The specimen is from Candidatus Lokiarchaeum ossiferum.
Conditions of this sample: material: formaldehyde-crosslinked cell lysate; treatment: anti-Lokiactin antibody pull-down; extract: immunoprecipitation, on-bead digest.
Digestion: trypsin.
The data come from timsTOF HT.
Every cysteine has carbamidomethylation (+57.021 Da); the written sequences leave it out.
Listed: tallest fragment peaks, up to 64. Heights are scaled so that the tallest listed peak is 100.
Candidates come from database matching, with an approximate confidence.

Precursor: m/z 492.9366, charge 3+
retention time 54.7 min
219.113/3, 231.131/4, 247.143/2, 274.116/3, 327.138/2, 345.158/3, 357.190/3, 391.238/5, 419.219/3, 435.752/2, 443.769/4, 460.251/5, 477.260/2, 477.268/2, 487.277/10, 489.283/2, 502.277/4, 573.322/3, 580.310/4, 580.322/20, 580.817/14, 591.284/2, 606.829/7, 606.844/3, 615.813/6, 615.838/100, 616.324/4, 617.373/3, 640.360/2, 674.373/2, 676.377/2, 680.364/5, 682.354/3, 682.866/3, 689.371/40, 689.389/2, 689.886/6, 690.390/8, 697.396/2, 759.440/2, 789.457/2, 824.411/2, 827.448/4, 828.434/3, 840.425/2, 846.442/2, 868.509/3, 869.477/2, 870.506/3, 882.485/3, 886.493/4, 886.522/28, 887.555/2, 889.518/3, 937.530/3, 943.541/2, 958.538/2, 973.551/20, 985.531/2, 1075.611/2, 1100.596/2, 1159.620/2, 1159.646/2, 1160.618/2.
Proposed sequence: VFAWSPIRELMK
Confidence: 0.99
PTMs: none | Molecular formula: C70H109N17O16S | Theoretical neutral mass: 1475.7959 Da | Share of listed intensity explained: 66% | Bonds covered: 8 of 11 | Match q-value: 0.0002 | From protein: Archaeal histone A (NEF87_003109, A0ABY6HTI7) | Location: 3-14 | Protein's organism: Candidatus Lokiarchaeum | Neutral mass: 1475.788 Da | Residues the ladder does not order: R8-E9, L10-K12
Peak assignments: {"219.113": "FA internal", "247.143": "b2", "274.116": "WS internal", "345.158": "AWS internal", "391.238": "y3", "443.769": "y7++", "487.277": "y8++", "502.277": "y4-H2O", "580.322": "y9++", "591.284": "b5", "606.829": "y10-H2O++", "615.838": "y10++", "676.377": "y5", "680.364": "y11-H2O++", "689.371": "y11++", "789.457": "y6", "868.509": "y7-H2O", "869.477": "y7-NH3", "886.522": "y7", "973.551": "y8", "1159.620": "y9", "1160.618": "y9 13C"}